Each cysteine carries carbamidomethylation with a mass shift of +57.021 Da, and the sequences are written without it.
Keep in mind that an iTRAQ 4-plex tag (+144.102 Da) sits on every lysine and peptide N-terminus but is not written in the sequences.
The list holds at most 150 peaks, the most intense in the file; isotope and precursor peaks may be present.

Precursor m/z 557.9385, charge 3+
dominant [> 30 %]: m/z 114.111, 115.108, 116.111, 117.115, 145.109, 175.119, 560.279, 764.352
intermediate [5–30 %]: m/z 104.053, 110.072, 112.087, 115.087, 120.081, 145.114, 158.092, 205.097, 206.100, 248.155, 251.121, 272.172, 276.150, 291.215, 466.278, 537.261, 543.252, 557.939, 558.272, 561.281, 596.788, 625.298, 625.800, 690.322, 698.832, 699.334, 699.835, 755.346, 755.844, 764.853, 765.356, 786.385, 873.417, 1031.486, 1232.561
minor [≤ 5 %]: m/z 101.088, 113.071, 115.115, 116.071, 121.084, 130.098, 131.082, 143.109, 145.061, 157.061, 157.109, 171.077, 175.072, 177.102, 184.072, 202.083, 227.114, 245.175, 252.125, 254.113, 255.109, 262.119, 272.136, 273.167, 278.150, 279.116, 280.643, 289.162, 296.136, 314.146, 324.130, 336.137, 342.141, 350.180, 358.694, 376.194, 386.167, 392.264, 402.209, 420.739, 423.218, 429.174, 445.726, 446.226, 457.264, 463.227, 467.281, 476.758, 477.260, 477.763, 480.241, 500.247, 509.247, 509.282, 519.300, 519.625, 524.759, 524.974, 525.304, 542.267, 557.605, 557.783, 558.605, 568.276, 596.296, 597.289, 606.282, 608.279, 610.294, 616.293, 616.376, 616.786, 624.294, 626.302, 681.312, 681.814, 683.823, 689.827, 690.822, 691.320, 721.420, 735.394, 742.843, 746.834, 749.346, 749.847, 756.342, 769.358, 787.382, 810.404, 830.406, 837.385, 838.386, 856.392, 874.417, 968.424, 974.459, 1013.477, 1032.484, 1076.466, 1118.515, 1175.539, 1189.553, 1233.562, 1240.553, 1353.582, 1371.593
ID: MFGGSGTSSRPSSNR, confident, 99%
Formula: C64[13C]3H110N23[15N]O24S
Precursor mass error: +1.2 ppm
Explained intensity: 77%
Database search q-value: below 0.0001
Source protein: Vimentin (Vim, P20152)
Neutral mass: 1670.794 Da
Peak annotations:
116.11: tag reporter
114.11: tag reporter
115.11: tag reporter
117.12: tag reporter
560.28: y5
175.12: y1
764.35: b7-H2O
145.11: whole tag
120.08: Imm-F
698.83: y14++
699.33: y14++ 13C
625.30: y13++
112.09: Imm-R-NH3
625.80: y13++ 13C
873.42: y8-NH3
765.36: b7-H2O 13C
276.15: b1
1232.56: y13-NH3
104.05: Imm-M
786.39: y7-NH3
561.28: y5 13C
248.16: a1
543.25: y5-NH3
690.32: y14-NH3++
558.27: p+++ 13C
158.09: y1-NH3
557.94: p+++
1031.49: y10-NH3
205.10: int(FG)
537.26: b4
596.79: y12++
699.84: y14++ 13C2
463.23: y4
689.83: y14-H2O++
874.42: y8-NH3 13C
272.14: y2-NH3
1233.56: y13-NH3 13C
177.10: int(FG-CO)
681.31: b6
262.12: int(FGG)
606.28: b5-H2O
616.79: y13-NH3++
690.82: y14-NH3++ 13C
480.24: b3
749.35: b14++
115.12: tag reporter
542.27: y5-H2O
280.64: y5++
350.18: y6-NH3++
597.29: y12++ 13C
184.07: int(SN-H2O)
1175.54: y12-NH3
157.11: y1-H2O
202.08: int(SN)
1118.52: y11-NH3
524.76: y10++
626.30: y13++ 13C2
624.29: b5
289.16: y2
121.08: Imm-F 13C
974.46: y9-NH3
402.21: y7++
1032.48: y10-NH3 13C
376.19: y3
386.17: int(PSSN)
145.06: int(GS)
787.38: y7-NH3 13C
568.28: y11++
558.61: p+++ 13C2
616.29: y13-H2O++
749.85: b14++ 13C
175.07: int(SS)
358.69: y6++
445.73: y8++
423.22: b2
157.06: int(SS-H2O)
691.32: y14-NH3++ 13C2
596.30: a5

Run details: In terms of species, the sample is from Mus musculus. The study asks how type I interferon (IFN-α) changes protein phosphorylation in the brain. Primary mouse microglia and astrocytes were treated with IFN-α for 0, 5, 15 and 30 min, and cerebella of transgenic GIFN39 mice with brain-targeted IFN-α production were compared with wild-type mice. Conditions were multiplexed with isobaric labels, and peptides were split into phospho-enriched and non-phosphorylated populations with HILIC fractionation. The sample: material: primary astrocytes; extract: singly phosphorylated peptides; fraction: 2. Proteolysis was carried out with trypsin. Spectra from Q Exactive.